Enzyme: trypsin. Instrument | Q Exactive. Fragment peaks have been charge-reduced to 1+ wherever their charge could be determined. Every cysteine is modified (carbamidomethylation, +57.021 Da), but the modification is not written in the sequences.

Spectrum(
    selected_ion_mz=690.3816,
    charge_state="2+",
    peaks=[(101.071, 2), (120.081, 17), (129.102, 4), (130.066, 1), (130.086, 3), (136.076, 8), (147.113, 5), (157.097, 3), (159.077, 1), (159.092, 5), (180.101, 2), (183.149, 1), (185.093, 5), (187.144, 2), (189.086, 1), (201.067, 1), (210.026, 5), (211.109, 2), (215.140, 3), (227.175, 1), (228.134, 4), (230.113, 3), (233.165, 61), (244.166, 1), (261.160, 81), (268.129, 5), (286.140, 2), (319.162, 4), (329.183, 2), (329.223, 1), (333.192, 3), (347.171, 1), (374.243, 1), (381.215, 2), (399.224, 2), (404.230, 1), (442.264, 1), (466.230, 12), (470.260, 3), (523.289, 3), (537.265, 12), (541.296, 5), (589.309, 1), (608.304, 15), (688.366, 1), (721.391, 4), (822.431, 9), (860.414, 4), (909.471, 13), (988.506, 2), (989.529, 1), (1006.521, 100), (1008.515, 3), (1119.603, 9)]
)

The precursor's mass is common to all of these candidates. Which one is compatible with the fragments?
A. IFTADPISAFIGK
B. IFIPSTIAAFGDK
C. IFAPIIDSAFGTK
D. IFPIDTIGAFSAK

The answer is IFIPSTIAAFGDK, option B.

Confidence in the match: near certain, 99%
Matched peaks: 1006.521: y10; 261.160: b2; 233.165: a2; 120.081: imm. F; 608.304: y6; 909.471: y9; 537.265: y5; 466.230: y4; 822.431: y8; 1119.603: y11; 147.113: y1; 268.129: int PST-H2O; 185.093: int PS; 541.296: int PSTIAA; 319.162: y3; 721.391: y7; 129.102: y1-H2O; 470.260: int PSTIA; 130.086: y1-NH3; 157.097: int PS-CO; 215.140: int TI; 286.140: int PST; 399.224: int IPST; 187.144: int TI-CO; 988.506: y10-H2O; 374.243: b3; 189.086: int ST; 347.171: int AAFG